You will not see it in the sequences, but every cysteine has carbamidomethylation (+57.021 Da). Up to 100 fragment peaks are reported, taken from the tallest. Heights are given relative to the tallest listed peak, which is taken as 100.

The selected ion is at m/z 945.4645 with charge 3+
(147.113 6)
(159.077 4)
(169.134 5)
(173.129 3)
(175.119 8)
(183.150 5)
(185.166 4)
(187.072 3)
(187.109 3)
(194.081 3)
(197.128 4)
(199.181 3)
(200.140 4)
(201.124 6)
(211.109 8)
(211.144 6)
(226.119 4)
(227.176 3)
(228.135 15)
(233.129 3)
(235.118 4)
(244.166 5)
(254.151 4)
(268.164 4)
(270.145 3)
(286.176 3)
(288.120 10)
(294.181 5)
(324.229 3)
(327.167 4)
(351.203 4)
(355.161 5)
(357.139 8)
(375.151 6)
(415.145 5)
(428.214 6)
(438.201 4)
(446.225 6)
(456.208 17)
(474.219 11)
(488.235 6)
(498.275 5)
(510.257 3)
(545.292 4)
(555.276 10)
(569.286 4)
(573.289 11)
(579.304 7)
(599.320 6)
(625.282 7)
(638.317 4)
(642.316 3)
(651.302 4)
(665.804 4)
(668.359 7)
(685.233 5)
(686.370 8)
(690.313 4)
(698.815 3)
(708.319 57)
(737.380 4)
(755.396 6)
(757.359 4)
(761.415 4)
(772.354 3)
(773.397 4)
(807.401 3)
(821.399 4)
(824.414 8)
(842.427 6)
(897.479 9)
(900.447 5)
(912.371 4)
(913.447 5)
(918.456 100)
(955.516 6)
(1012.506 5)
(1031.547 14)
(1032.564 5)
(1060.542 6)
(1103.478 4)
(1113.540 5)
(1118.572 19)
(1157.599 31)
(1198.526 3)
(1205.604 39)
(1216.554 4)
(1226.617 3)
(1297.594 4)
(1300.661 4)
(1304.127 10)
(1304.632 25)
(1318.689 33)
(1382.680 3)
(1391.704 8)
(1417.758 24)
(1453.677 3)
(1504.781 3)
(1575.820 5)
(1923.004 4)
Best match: VQGGCDSAHPHLALSFPYGQLTFGFK
Estimated probability: 99%
Modified residues: only the fixed ones
Precursor error: +2.5 ppm
Bond coverage: 13 of 25
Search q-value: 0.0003
Protein match: Cd68 molecule (Cd68, F7F2B3)
Protein positions: 170-195
Species: Rattus norvegicus
Stretches of unproven order: V1-Q2, G3-H9, P10-L12, S15-F16, G19-L21
What each peak is: 1157.60 y(10), 1304.63 y(24)^2 isotope, 228.14 b(2), 1304.13 y(24)^2, 897.48 y(8), 1391.70 y(12), 211.11 b(2)-17, 579.30 y(10)^2, 147.11 y(1), 1060.54 y(9), 599.32 y(5), 294.18 y(2), 498.28 y(4), 1575.82 y(14), 665.80 b(13)^2, 912.37 b(9), 351.20 y(3), 1923.00 y(17), 200.14 a(2), 1504.78 y(13)

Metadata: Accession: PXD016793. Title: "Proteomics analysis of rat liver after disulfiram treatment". The sample originates from Rattus norvegicus. Experimental condition: strain: Sprague-Dawley; material: liver; treatment: disulfiram; dose: 100 mg/kg body weight; medium: standard diet; time: 12 weeks. The proteins underwent trypsin digestion. Measured on Q Exactive (HCD).